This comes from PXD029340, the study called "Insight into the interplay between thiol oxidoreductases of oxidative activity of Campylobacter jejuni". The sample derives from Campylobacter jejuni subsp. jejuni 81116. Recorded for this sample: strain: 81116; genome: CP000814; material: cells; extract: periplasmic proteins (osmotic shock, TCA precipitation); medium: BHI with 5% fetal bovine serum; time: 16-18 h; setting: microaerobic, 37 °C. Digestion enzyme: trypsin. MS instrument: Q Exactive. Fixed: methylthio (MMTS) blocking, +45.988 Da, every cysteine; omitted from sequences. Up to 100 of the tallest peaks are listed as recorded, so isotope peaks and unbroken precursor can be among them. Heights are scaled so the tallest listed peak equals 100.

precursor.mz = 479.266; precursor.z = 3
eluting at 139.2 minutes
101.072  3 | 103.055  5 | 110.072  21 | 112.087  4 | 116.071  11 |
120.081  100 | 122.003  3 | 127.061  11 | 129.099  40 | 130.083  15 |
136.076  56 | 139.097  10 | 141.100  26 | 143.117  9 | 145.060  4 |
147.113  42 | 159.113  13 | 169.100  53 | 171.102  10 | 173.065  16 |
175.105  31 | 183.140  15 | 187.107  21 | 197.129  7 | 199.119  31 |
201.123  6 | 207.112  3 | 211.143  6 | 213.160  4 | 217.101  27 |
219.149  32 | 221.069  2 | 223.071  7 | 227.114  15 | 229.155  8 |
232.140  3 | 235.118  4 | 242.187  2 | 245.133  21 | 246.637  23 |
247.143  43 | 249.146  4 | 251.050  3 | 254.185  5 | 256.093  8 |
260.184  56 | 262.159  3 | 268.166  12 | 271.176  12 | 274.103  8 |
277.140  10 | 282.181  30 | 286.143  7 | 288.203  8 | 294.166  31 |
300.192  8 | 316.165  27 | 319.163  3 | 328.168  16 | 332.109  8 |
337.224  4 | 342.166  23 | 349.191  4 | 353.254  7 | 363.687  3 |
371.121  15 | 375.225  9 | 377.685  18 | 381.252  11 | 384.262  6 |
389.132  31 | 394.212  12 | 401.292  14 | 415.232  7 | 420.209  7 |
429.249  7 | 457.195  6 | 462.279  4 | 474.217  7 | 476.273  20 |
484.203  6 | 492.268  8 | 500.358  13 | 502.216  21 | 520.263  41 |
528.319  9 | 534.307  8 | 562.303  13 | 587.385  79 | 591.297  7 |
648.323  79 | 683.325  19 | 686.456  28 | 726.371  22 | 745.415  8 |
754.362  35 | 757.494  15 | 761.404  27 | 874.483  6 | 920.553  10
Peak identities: 147.11 y1; 375.23 y3; 476.27 y4; 591.30 y5; 648.32 y6; 761.40 y7; 874.48 y8; 247.14 b2; 394.21 b3; 562.30 b5; 242.19 y2-H2O; 219.15 a2; 534.31 a5; 256.09 GDT-H2O internal; 274.10 GDT internal; 282.18 PAL internal; 316.17 FPA internal; 332.11 DTD internal; 389.13 GDTD internal; 429.25 FPAL internal; 120.08 imm. F
Peptide candidates:
- VFFPALLGDTDIK - very strong
Modified residues: none; Intensity explained: 31%; Backbone bonds with an ion: 9 of 12; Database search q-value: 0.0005; Order not fixed by the main ion series: V1-F2, P4-A5, D11-I12